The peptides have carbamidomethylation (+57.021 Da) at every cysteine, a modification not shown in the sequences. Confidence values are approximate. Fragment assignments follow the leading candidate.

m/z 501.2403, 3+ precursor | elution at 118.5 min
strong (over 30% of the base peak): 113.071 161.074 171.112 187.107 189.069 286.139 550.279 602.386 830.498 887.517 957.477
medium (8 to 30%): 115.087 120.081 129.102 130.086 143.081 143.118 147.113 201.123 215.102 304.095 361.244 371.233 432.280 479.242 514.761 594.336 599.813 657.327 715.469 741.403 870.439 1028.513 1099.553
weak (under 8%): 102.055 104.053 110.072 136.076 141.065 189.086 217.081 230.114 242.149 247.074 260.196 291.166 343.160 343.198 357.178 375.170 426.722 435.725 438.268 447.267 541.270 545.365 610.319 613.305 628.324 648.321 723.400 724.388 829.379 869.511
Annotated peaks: {"102.055": "Imm-E", "104.053": "Imm-M", "115.087": "AA-CO internal", "120.081": "Imm-F", "129.102": "y1-H2O", "130.086": "y1-NH3", "143.081": "AA internal", "143.118": "VA-CO internal", "147.113": "y1", "161.074": "a2", "171.112": "VA internal", "187.107": "y2-NH3", "189.069": "b2", "189.086": "SE-CO internal", "215.102": "DV internal", "217.081": "SE internal", "230.114": "AAS internal", "242.149": "VAA internal", "247.074": "MD internal", "286.139": "DVA internal", "291.166": "y3", "304.095": "b3", "357.178": "DVAA internal", "426.722": "y7-H2O++", "435.725": "y7++", "447.267": "y4", "479.242": "y8++", "514.761": "y9++", "541.270": "y10-H2O++", "550.279": "y10++", "594.336": "y5", "599.813": "y11++", "648.321": "y12-H2O++", "657.327": "y12++", "741.403": "y6", "870.439": "y7", "957.477": "y8", "1028.513": "y9", "1099.553": "y10"}
Putative peptide: GMDVAASEFFRSGK (0.99)
Molecular formula: C65H100N18O21S; Calculated mass: 1500.7031 Da; Mass error: -2.7 ppm; Cleavages seen: 11 of 13; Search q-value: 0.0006; From protein: Alpha-enolase (ENO1, P06733); Organism: Homo sapiens; Neutral mass: 1500.699 Da; Peptide ends: one end was not made by the enzyme; Stretches of unproven order: G1-M2, S12-G13

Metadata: Species sampled: Homo sapiens. Sample details: material: brain; extract: sarkosyl-insoluble fraction; method: label-free LC-MS/MS, Q Exactive Plus. The enzyme used for digestion was trypsin. Fragmentation was done with HCD.